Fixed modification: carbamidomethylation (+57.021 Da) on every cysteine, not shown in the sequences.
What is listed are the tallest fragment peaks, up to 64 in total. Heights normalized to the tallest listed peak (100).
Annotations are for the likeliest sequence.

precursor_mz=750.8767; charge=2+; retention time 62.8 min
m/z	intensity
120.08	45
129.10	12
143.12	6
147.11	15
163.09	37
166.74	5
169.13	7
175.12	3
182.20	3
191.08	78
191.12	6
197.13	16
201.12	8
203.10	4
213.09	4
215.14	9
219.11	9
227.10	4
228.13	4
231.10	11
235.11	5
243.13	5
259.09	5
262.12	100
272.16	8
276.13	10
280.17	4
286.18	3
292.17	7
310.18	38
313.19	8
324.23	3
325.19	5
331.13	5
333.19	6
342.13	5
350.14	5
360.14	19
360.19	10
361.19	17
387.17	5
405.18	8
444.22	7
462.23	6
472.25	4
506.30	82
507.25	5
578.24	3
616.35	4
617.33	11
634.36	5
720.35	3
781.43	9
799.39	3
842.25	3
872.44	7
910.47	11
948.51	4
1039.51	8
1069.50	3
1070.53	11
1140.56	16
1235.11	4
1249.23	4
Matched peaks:
- F immonium, 120.08
- y1-H2O+, 129.10
- y1+, 147.11
- a1+, 163.09
- internal-PV-CO, 169.13
- b1+, 191.08
- internal-PV, 197.13
- internal-VT, 201.12
- internal-TE-CO, 203.10
- internal-TE-H2O, 213.09
- internal-TE, 231.10
- internal-EE, 259.09
- b2+, 262.12
- internal-AVT, 272.16
- internal-FQ, 276.13
- y2-H2O+, 292.17
- y2+, 310.18
- internal-QPV, 325.19
- a3+, 333.19
- internal-TEE-H2O, 342.13
- internal-TEE, 360.14
- internal-PVY, 360.19
- b3+, 361.19
- internal-EFQ-H2O, 387.17
- internal-EFQ, 405.18
- b4-H2O+, 444.22
- b4+, 462.23
- internal-FQPV, 472.25
- y4+, 506.30
- y5-NH3+, 617.33
- y5+, 634.36
- y6+, 781.43
- y7+, 910.47
- y8+, 1039.51
- y9+, 1140.56
Best candidate: (carb)-FAVTEEFQPVYK
Confidence: firm, 99%
Modifications: carbamylation on the N-terminus
Formula: C71H101N15O21
Theoretical neutral mass: 1499.7296 Da
Error: +6.1 ppm
Explained intensity: 82%
Precursor neutral mass: 1499.739 Da
Residues the ladder does not order: P9-V10

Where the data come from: Material from Homo sapiens was analysed. Recorded for this sample: clinical group: histologically normal; time: adult; material: lung; extract: basic reversed-phase peptide fractionation; method: basic reversed-phase fractionation, LTQ Orbitrap Velos; fraction: 12. The experiment used HCD for fragmentation.